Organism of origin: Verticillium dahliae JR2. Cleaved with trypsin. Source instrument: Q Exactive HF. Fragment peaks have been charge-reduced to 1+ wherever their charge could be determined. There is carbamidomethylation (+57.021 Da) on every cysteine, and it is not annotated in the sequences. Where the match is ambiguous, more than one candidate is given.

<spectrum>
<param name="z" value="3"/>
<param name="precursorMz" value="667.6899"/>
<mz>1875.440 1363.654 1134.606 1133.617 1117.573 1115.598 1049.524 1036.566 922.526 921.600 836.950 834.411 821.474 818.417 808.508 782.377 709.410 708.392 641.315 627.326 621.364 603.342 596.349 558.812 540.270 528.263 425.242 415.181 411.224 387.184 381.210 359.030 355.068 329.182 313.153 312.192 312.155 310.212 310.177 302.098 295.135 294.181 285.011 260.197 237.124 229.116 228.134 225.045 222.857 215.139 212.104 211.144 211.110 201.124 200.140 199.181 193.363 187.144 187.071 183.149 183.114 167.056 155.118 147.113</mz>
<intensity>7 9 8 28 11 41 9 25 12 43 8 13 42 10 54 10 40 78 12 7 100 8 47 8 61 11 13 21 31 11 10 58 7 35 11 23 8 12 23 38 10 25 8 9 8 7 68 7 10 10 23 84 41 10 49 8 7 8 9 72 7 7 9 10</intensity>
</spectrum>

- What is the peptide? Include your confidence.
  NLTPLVDDPNTLSPLTYK, 99%

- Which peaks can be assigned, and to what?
  147.113 y1 | 310.177 y2 | 411.224 y3 | 621.364 y5 | 708.392 y6 | 821.474 y7 | 922.526 y8 | 1036.566 y9 | 1133.617 y10 | 836.950 y15²⁺ | 228.134 b2 | 329.182 b3 | 603.342 y5-H2O | 1115.598 y10-H2O | 211.110 b2-NH3 | 312.155 b3-NH3 | 200.140 a2 | 183.114 int(LS-H2O) | 183.149 int(PL-CO) | 187.144 int(LT-CO) | 201.124 int(LS) | 211.144 int(PL) | 212.104 int(PN) | 215.139 int(LT) | 294.181 int(LTP-H2O) | 310.212 int(PLV) | 312.192 int(LTP) | 313.153 int(PNT) | 425.242 int(PLVD) | 540.270 int(PLVDD)

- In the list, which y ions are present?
  y1, y2, y3, y5, y6, y7, y8, y9, y10 and y15.

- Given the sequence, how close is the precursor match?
  That is an error of +0.6 ppm, since the calculated m/z is 667.6895.

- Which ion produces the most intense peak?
  The identity of the m/z 621.364 peak is y5: the last 5 residues (PLTYK), charge 1+.

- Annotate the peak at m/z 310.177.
  The signal at m/z 310.177 is annotated y2: the last 2 residues (YK), charge 1+.